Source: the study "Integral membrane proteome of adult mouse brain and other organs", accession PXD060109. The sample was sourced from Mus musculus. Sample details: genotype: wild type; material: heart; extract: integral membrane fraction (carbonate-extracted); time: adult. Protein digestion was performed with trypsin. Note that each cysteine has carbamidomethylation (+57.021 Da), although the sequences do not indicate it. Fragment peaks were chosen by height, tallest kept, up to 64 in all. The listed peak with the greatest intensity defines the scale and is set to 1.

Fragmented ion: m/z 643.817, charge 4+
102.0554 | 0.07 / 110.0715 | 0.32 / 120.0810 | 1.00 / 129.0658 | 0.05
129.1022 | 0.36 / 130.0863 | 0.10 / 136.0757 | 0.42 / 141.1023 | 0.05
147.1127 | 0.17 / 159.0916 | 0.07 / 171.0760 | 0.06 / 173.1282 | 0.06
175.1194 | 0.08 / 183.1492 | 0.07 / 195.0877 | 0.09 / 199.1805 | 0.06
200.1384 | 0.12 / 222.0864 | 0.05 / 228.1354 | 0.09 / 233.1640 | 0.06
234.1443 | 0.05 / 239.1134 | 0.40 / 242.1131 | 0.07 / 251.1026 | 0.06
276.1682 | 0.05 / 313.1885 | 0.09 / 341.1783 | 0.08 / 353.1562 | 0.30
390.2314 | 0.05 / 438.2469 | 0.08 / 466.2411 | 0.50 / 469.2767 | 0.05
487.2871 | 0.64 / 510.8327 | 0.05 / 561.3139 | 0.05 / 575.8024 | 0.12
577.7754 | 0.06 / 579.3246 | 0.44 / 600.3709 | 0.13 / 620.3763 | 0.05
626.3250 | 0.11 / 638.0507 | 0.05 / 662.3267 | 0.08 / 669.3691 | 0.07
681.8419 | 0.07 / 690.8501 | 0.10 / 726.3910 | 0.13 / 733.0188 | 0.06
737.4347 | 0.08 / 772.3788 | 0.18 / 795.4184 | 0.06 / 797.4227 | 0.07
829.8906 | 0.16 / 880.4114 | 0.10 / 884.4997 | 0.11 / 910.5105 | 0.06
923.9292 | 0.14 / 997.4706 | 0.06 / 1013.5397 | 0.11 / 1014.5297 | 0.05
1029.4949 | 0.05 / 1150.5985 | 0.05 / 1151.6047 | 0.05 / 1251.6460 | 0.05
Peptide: THNILFSTDYETHEFHLPSGVK
Estimated probability: 0.99
Could also be: nothing close
PTMs: none | Share of listed intensity explained: 81% | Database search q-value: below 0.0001
Fragment ions:
102.0554 | 0.07 imm E / 110.0715 | 0.32 imm H / 120.0810 | 1.00 imm F / 129.0658 | 0.05 n/a
129.1022 | 0.36 y1-H2O+ / 130.0863 | 0.10 y1-NH3+ / 136.0757 | 0.42 imm Y / 141.1023 | 0.05 n/a
147.1127 | 0.17 y1+ / 159.0916 | 0.07 n/a / 171.0760 | 0.06 n/a / 173.1282 | 0.06 n/a
175.1194 | 0.08 n/a / 183.1492 | 0.07 n/a / 195.0877 | 0.09 n/a / 199.1805 | 0.06 n/a
200.1384 | 0.12 internal NI-CO / 222.0864 | 0.05 n/a / 228.1354 | 0.09 internal NI / 233.1640 | 0.06 n/a
234.1443 | 0.05 n/a / 239.1134 | 0.40 b2+ / 242.1131 | 0.07 internal PSG / 251.1026 | 0.06 n/a
276.1682 | 0.05 n/a / 313.1885 | 0.09 n/a / 341.1783 | 0.08 n/a / 353.1562 | 0.30 b3+
390.2314 | 0.05 y4+ / 438.2469 | 0.08 a4+ / 466.2411 | 0.50 b4+ / 469.2767 | 0.05 y5-H2O+
487.2871 | 0.64 y5+ / 510.8327 | 0.05 n/a / 561.3139 | 0.05 b5-H2O+ / 575.8024 | 0.12 y10++
577.7754 | 0.06 n/a / 579.3246 | 0.44 b5+ / 600.3709 | 0.13 y6+ / 620.3763 | 0.05 n/a
626.3250 | 0.11 y11++ / 638.0507 | 0.05 n/a / 662.3267 | 0.08 n/a / 669.3691 | 0.07 n/a
681.8419 | 0.07 y12-H2O++ / 690.8501 | 0.10 y12++ / 726.3910 | 0.13 b6+ / 733.0188 | 0.06 n/a
737.4347 | 0.08 y7+ / 772.3788 | 0.18 y13++ / 795.4184 | 0.06 b7-H2O+ / 797.4227 | 0.07 n/a
829.8906 | 0.16 y14++ / 880.4114 | 0.10 y15++ / 884.4997 | 0.11 y8+ / 910.5105 | 0.06 n/a
923.9292 | 0.14 y16++ / 997.4706 | 0.06 y17++ / 1013.5397 | 0.11 y9+ / 1014.5297 | 0.05 n/a
1029.4949 | 0.05 b9+ / 1150.5985 | 0.05 y10+ / 1151.6047 | 0.05 y10+ isotope / 1251.6460 | 0.05 y11+